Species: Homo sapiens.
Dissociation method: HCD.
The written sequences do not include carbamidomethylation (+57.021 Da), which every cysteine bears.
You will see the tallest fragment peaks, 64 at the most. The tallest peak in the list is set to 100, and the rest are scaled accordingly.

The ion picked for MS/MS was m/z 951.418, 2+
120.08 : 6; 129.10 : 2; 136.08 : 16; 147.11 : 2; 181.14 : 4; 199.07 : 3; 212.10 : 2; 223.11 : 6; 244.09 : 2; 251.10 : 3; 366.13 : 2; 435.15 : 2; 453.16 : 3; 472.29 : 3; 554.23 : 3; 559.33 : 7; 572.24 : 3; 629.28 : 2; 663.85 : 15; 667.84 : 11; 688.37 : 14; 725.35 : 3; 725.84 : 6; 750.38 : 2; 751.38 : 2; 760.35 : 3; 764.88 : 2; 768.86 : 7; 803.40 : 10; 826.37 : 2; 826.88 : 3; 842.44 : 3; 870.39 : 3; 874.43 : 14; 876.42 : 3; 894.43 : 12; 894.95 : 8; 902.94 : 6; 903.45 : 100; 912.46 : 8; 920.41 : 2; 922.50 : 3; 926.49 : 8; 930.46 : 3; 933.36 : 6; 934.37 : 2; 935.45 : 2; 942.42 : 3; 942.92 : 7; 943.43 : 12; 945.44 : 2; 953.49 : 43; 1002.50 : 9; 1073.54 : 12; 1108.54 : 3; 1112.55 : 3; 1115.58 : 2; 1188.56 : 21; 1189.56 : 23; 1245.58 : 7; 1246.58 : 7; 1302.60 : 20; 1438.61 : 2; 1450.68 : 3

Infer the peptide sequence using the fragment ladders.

Precursor m/z 951.418, charge 2+, neutral mass 1900.821 Da.

Start at 19.018 (water plus a proton) and follow the y series from the C-terminus:
y1 147.11: +128.09 = K
y ion 559.33: +412.22 = a gap (residues unknown)
y ion 688.37: +129.04 = E
y ion 803.40: +115.03 = D
y ion 874.43: +71.03 = A
y ion 1002.50: +128.07 = Q
y ion 1073.54: +71.04 = A
y ion 1188.56: +115.02 = D
y ion 1245.58: +57.02 = G
y ion 1302.60: +57.02 = G
Mass difference, last y ion to MH+: 599.23 = a gap (residues unknown)

b series (read from the N-terminus; start 1.007, a proton):
b2 251.10: +250.09 = perhaps S + Y (order unknown)
b3 366.13: +115.03 = D
b4 453.16: +87.03 = S

Between the cleavages of b 453.16 and y 1302.60, by the precursor mass: 147.08 = F

These singly charged ions give only part of the sequence: [250.09]DSFGGDAQADE[412.22]K.

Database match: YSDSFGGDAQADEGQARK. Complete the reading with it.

250.09 = YS (calculated 250.095)
412.22 = GQAR (calculated 412.218)
Its calculated mass is 1900.819 Da, and the precursor gives 1900.821.

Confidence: 99%
Matched peaks:
immonium F 120.08
y1-H2O 129.10
immonium Y 136.08
y1 147.11
a2 223.11
internal GDA 244.09
b2 251.10
b3 366.13
b4-H2O 435.15
b4 453.16
y5 559.33
y6 688.37
y14^2 725.35
y15-NH3^2 760.35
y15^2 768.86
y7 803.40
y16^2 826.37
y16^2 isotope 826.88
y8 874.43
p-H2O^2 942.42
p-NH3^2 942.92
p-NH3^2 isotope 943.43
y9 1002.50
y10 1073.54
y11 1188.56
y11 isotope 1189.56
y12 1245.58
y12 isotope 1246.58
y13 1302.60